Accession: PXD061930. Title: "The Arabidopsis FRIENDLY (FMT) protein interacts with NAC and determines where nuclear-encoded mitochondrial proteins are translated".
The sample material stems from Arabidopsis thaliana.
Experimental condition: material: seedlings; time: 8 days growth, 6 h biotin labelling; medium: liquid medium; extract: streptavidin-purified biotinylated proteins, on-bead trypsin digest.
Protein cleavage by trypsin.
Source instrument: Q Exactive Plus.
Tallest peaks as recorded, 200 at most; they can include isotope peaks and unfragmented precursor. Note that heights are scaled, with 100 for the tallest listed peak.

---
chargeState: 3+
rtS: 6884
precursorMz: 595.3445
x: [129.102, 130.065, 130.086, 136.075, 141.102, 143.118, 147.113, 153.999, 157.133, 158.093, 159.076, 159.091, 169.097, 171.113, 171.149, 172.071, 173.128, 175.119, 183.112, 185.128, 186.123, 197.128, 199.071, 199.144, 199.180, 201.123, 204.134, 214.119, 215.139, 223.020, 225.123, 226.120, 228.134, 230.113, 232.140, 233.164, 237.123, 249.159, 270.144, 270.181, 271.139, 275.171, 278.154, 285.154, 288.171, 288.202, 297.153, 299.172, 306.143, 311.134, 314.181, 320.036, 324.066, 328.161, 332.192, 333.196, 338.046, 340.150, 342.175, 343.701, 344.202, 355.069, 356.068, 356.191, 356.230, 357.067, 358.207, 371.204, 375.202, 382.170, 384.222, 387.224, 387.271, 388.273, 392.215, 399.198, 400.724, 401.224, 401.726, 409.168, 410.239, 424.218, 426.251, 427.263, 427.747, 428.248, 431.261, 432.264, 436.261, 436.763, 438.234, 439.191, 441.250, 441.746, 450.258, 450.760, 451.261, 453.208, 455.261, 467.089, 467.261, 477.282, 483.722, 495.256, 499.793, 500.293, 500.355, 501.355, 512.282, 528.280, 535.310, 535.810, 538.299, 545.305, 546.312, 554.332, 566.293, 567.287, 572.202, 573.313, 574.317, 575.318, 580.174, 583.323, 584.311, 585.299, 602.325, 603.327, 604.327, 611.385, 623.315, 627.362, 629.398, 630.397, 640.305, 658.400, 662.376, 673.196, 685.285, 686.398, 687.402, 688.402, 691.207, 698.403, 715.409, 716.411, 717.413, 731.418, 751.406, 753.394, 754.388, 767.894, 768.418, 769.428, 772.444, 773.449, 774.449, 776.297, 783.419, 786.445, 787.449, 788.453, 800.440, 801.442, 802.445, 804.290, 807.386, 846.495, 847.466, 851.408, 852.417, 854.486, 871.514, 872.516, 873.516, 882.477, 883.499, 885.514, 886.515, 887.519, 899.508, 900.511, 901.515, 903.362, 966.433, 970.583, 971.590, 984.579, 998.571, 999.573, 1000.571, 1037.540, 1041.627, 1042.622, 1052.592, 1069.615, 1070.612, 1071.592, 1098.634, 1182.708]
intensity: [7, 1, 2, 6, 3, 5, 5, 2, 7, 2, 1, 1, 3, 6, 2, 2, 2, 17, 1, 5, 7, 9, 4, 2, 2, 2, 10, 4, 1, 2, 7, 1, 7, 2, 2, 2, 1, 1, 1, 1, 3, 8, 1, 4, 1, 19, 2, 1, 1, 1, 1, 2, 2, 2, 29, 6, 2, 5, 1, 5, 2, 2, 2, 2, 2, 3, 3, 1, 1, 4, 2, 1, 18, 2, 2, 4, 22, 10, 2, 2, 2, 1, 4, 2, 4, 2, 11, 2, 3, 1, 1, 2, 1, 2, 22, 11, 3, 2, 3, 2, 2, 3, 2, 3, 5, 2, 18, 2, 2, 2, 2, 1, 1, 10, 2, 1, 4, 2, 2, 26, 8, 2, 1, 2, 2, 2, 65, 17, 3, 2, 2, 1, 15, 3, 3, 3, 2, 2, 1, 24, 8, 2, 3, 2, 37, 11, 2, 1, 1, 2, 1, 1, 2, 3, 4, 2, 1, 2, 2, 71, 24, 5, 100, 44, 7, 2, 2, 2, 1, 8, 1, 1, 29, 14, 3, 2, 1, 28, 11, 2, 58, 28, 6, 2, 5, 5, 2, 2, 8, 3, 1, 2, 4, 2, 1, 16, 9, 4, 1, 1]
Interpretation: RPATFLNVVALGNVGAGK
Assignment confidence: 99%
Mods: none | Monoisotopic mass: 1783.0105 Da | Precursor error: +0.7 ppm | Matched intensity: 75% | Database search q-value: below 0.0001 | Order not fixed by the main ion series: R1-F5
Peaks accounted for:
y1-H2O+ 129.102
y1-NH3+ 130.086
int(PA-CO) 141.102
int(VA-CO) 143.118
y1+ 147.113
int(AL-CO) 157.133
int(PA) 169.097
int(VA) 171.113
int(VV-CO) 171.149
int(GN) 172.071
int(AL) 185.128
y2-H2O+ 186.123
int(VV) 199.144
y2+ 204.134
int(NV) 214.119
int(LN) 228.134
int(PAT) 270.144
int(VVA) 270.181
int(GNV) 271.139
y3+ 275.171
b5-H2O++ 278.154
int(LGN) 285.154
y4-H2O+ 314.181
int(GNVG) 328.161
y4+ 332.192
y4+ isotope 333.196
int(NVGA) 342.175
b6++ 343.701
b6++ isotope 344.202
int(ALGN) 356.191
y8++ 358.207
int(FLN) 375.202
int(NVVA) 384.222
b7++ 400.724
b7++ isotope 401.224
b7++ 2nd isotope 401.726
y5+ 431.261
y5+ isotope 432.264
b8-H2O++ 441.250
b8-NH3++ 441.746
b8++ 450.258
b8++ isotope 450.760
b8++ 2nd isotope 451.261
b9++ 499.793
b9++ isotope 500.293
y6-NH3+ 528.280
b10++ 535.310
b10++ isotope 535.810
y6+ 545.305
y6+ isotope 546.312
b5+ 573.313
b5+ isotope 574.317
b5+ 2nd isotope 575.318
y7-NH3+ 585.299
y7+ 602.325
y7+ isotope 603.327
y7+ 2nd isotope 604.327
a6+ 658.400
b6+ 686.398
b6+ isotope 687.402
b6+ 2nd isotope 688.402
y8+ 715.409
y8+ isotope 716.411
y8+ 2nd isotope 717.413
a7+ 772.444
a7+ isotope 773.449
a7+ 2nd isotope 774.449
b7-NH3+ 783.419
y9+ 786.445
y9+ isotope 787.449
y9+ 2nd isotope 788.453
b7+ 800.440
b7+ isotope 801.442
b7+ 2nd isotope 802.445
a8+ 871.514
a8+ isotope 872.516
a8+ 2nd isotope 873.516
b8-NH3+ 882.477
y10+ 885.514
y10+ isotope 886.515
y10+ 2nd isotope 887.519
b8+ 899.508
b8+ isotope 900.511
b8+ 2nd isotope 901.515
a9+ 970.583
a9+ isotope 971.590
y11+ 984.579
b9+ 998.571
b9+ isotope 999.573
b9+ 2nd isotope 1000.571
b10-NH3+ 1052.592
b10+ 1069.615
b10+ isotope 1070.612
y12+ 1098.634
b11+ 1182.708